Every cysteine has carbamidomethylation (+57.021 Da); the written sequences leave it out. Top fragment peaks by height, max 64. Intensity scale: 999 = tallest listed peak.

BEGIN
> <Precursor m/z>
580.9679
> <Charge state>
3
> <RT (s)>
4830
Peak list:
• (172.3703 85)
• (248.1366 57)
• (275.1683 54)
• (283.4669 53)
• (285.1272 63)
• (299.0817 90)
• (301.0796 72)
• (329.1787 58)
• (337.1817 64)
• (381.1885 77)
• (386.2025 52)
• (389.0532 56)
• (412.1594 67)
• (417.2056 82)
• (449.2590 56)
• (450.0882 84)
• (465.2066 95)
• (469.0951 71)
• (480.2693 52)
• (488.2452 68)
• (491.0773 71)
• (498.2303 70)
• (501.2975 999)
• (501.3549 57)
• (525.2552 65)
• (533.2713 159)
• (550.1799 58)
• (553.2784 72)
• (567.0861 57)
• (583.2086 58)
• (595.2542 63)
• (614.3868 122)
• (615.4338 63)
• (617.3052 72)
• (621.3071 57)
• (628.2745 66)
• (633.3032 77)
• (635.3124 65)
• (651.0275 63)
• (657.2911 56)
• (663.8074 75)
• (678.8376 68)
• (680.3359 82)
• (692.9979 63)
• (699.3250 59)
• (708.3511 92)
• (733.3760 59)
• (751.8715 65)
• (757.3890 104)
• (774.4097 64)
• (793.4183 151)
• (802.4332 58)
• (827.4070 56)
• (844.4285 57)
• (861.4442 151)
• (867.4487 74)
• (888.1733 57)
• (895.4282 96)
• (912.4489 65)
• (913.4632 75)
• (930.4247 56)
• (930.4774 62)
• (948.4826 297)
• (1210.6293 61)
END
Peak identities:
501.2975  y5
614.3868  y6
774.4097  y7
861.4442  y8
948.4826  y9
386.2025  b4
533.2713  b5
680.3359  b6
793.4183  b7
757.3890  y7-NH3
844.4285  y8-NH3
930.4774  y9-H2O
733.3760  y13-H2O++
Peptide call: AVSQFFLSSCIPGISK
Reliability: 0.99
Formula: C79H125N19O23S
Calculated mass: 1739.8916 Da
Mass error: -5.6 ppm

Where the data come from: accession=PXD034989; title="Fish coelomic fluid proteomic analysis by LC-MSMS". Proteolysis was carried out with trypsin. Instrument: timsTOF Pro.